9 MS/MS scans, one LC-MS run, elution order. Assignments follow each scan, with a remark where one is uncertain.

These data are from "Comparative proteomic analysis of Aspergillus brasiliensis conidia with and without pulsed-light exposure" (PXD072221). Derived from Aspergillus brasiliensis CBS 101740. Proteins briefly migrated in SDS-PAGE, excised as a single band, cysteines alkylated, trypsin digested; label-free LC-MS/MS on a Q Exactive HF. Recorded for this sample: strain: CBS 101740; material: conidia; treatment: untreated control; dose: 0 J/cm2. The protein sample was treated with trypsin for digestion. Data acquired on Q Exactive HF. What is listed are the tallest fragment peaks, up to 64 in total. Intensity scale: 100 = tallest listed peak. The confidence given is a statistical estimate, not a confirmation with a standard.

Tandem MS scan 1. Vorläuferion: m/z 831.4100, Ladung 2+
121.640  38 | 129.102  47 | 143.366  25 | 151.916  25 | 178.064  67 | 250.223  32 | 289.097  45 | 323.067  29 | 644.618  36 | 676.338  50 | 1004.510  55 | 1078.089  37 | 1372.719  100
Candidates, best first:
1) C[Carbamidomethyl]QPSAISLQPQEFR at M+1	0.60
Fragment ions:
  676.338 y5
  1004.510 y8
  1372.719 y12
  289.097 b2

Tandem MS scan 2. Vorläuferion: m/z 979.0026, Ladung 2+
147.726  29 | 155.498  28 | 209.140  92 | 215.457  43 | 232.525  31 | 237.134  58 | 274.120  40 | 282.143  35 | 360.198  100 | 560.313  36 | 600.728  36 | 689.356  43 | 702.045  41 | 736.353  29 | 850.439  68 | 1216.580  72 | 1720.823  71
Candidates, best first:
1) HVGFSLVGVQGADITDGQR at M+1	0.60
Fragment ions:
  360.198 y3
  689.356 y6
  1216.580 y12
  237.134 b2
  209.140 a2

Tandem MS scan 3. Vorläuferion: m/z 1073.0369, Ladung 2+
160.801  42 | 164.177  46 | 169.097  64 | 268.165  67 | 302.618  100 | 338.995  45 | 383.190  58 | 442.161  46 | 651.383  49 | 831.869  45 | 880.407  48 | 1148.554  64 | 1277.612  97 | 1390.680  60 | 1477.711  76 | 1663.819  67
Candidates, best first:
1) DVPAVNASIEGPNGGDTIVYR at M+1	0.90
Modified residues: none
Theoretical neutral mass: 2143.0546 Da
Matched intensity: 55%
Fragment ions:
  651.383 y5
  1148.554 y11
  1277.612 y12
  1390.680 y13
  1477.711 y14
  383.190 b4
  169.097 internal PA
  268.165 internal VPA

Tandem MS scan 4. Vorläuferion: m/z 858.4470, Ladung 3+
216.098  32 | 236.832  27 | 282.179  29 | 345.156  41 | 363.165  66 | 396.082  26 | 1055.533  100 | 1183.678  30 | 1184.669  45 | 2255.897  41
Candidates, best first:
1) NTFVPLDENDKDGPAVNLISSGIR at M+2	0.60
Fragment ions:
  1183.678 y12
  1055.533 y20^2
  216.098 b2
  363.165 b3
  345.156 b3-H2O

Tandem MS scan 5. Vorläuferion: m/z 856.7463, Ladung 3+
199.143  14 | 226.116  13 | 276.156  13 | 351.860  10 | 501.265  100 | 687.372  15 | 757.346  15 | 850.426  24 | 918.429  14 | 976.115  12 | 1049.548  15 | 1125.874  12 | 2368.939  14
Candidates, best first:
1) WPERVELSADGGFSWYSVPQEK at M+1	0.60
Fragment ions:
  276.156 y2
  501.265 y4
  687.372 y6
  850.426 y7
  757.346 b14-H2O^2
  226.116 internal PQ

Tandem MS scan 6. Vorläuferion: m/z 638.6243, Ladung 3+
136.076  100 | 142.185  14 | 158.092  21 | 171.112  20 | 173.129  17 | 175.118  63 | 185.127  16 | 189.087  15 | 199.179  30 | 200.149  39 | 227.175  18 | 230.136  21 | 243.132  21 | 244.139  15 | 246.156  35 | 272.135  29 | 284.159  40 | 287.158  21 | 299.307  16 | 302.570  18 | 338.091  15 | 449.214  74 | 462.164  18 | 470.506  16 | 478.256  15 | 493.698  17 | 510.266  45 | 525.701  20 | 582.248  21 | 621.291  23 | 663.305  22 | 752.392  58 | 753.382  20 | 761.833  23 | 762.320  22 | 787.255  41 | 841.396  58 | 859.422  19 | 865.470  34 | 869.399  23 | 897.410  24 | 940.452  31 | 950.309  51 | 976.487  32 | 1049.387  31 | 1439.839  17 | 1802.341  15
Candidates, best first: not identified

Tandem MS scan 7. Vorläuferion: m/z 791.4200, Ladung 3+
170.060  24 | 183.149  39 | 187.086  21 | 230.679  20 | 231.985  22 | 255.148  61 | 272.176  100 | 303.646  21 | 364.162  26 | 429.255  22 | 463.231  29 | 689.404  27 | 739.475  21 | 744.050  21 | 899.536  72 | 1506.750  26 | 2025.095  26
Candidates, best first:
1) WISEVLHFC[Carbamidomethyl]Q[Deamidated]GLPIILVGC[Carbamidomethyl]K at M+2	0.35
2) WISEVLHFC[Carbamidomethyl]QGLPIILVGC[Carbamidomethyl]K at M+3	0.20
The 1 Da shift has two readings: isotope or deamidation.
Fragment ions, assuming the first:
  364.162 y3
  463.231 y4
  689.404 y6
  899.536 y8
  272.176 a2

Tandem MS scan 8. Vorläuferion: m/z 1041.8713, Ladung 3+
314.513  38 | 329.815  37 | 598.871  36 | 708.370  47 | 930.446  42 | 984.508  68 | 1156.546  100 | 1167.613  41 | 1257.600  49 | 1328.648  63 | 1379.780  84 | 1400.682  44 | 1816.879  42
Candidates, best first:
1) GIIEEIERLNLVENTAATGDYLFSGLER at M+1	0.55
2) GIIEEIERLNLVEN[Deamidated]TAATGDYLFSGLER	0.05
The 1 Da shift has two readings: isotope or deamidation.
Fragment ions, assuming the first:
  708.370 y6
  984.508 y8
  1156.546 y10
  1257.600 y11
  1328.648 y12
  1167.613 b10
  1379.780 b12

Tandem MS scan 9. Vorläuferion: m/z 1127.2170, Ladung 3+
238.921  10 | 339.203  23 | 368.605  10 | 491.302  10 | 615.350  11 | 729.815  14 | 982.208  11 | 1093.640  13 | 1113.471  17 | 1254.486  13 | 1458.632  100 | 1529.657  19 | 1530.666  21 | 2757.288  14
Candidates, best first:
1) YSIVVAATASEAAPLQYLAPFTGC[Carbamidomethyl]AMGEWFR at M+2	0.60
Fragment ions:
  1113.471 y9
  1458.632 y12
  729.815 y12^2
  1529.657 y13
  615.350 b6-H2O
  339.203 internal PLQ
  1530.666 y13 isotope